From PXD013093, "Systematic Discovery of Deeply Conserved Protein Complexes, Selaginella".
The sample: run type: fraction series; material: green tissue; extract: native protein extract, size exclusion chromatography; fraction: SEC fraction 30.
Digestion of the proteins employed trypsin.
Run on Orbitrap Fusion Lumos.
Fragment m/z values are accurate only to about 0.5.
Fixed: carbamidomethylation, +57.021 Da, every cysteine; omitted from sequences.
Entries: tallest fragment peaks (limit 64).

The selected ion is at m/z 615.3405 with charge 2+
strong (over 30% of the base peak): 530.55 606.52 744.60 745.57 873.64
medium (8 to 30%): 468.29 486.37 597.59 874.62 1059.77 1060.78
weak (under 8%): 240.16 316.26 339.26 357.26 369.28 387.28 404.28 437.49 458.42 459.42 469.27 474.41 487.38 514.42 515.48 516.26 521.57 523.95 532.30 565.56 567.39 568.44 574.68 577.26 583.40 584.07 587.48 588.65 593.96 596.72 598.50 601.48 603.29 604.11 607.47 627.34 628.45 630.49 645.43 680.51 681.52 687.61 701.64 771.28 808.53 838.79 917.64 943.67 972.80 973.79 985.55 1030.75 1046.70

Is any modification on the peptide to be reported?
Modifications to report: none.

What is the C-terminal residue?
That is lysine (K).

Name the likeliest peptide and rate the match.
{"AVSVEPSTLQAK": "very high"}

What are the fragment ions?
y7 at 744.60; precursor-H2O 2+ at 606.52; y8 at 873.64; y10 2+ at 530.55; y7 M+1 at 745.57; b5 at 486.37; y10 at 1059.77; b5-H2O at 468.29; y8 M+1 at 874.62; y10 M+1 at 1060.78; b4-H2O at 339.26; y6-NH3 at 630.49; b5 M+1 at 487.38; b5-H2O M+1 at 469.27; a5 at 458.42; b6 at 583.40; y4 at 459.42

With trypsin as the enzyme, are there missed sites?
Missed cleavages: none.

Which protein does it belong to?
Peptidyl-prolyl cis-trans isomerase (SELMODRAFT_229229, D8SU63), residues 54 to 65 (other genes whose proteins hold it: 1).

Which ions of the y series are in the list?
y4, y7, y8 and y10.